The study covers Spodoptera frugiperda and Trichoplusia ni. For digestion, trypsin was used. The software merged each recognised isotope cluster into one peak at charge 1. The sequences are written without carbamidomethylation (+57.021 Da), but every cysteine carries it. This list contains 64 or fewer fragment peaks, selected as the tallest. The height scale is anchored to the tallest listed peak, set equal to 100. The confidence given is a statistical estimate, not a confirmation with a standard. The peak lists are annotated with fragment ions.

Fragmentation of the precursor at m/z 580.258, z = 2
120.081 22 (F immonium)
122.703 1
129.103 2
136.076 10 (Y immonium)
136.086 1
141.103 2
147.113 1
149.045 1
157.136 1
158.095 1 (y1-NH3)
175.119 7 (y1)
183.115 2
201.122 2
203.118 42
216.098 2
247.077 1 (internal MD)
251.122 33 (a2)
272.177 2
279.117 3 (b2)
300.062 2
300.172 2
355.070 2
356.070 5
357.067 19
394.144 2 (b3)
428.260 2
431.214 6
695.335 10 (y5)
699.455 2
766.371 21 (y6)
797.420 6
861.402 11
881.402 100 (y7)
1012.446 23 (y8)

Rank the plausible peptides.
FMDADELYR (confidence 99%)

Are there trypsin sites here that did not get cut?
It has none.